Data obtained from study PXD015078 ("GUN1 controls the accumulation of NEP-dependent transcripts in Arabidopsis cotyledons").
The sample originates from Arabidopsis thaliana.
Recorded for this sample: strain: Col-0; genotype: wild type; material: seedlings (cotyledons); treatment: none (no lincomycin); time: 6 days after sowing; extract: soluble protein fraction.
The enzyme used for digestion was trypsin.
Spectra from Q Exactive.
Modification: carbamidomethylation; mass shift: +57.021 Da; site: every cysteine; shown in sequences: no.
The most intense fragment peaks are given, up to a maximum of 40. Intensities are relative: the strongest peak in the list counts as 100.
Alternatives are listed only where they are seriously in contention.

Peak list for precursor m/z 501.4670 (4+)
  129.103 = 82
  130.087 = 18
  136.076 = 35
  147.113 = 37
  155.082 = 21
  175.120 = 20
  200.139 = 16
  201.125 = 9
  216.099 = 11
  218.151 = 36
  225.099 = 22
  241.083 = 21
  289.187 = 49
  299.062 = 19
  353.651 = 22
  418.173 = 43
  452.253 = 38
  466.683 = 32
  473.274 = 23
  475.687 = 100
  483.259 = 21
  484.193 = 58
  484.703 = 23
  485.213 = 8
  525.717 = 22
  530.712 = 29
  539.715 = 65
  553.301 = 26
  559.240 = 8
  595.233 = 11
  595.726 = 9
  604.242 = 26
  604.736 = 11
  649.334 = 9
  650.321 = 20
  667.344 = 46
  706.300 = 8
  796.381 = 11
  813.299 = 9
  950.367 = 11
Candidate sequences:
1) HSQSHEEDQEENTYAAK (99%)
Modifications: none | Formula: C81H119N25O35 | Monoisotopic mass: 2001.8300 Da | Mass error: +4.4 ppm | Matched intensity: 82% | Cleavages seen: 12 of 16 | Observed mass: 2001.839 Da
Ion assignments: 475.687 = b8²⁺; 129.103 = y1-H2O; 539.715 = b9²⁺; 484.193 = b12³⁺; 289.187 = y3; 667.344 = y6; 418.173 = b7²⁺; 452.253 = y4; 147.113 = y1; 218.151 = y2; 136.076 = immonium Y; 466.683 = b8-H2O²⁺; 530.712 = b9-H2O²⁺; 604.242 = b10²⁺; 553.301 = y5; 225.099 = b2; 353.651 = b6²⁺; 650.321 = y6-NH3; 130.087 = y1-NH3; 200.139 = y2-H2O; 796.381 = y7; 950.367 = b8; 595.233 = b10-H2O²⁺; 216.099 = internal-SQ; 201.125 = y2-NH3; 595.726 = b10-NH3²⁺; 649.334 = y6-H2O; 706.300 = b6; 559.240 = b5-H2O